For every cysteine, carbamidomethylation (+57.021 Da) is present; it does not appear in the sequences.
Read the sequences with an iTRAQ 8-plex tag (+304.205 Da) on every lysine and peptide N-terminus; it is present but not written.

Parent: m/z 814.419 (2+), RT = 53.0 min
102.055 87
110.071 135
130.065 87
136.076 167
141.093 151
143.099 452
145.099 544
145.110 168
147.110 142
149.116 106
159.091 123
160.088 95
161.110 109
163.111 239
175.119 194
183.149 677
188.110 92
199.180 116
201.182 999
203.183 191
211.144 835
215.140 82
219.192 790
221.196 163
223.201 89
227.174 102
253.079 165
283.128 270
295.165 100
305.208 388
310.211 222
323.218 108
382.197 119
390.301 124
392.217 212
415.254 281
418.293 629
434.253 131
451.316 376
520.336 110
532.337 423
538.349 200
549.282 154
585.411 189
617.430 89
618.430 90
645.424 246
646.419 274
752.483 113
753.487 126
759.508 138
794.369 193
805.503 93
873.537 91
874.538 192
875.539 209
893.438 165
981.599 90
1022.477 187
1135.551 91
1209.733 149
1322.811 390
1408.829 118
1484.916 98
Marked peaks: y2 +LY (295.165), y3 +P (392.217), b1 +E (434.253), b2 +D (549.282), b5 +GGM (794.369), b6 +V (893.438), b7 +E (1022.477), b8 +L (1135.551), immonium E (102.055), immonium Y (136.076)
Ranked matches:
  EDGGMVELTPLY | 0.85
Monoisotopic mass: 1626.8118 Da; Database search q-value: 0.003; From protein: SH2 domain-containing protein (C7M84_009507, A0A3R7MXM9); Location: 302-313; Precursor neutral mass: 1626.823 Da; Specificity: one end was not made by the enzyme; Residues the ladder does not order: G3-M5, L11-Y12

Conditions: Source species: Penaeus vannamei. The digesting enzyme was trypsin. MS/MS acquired on Q Exactive HF.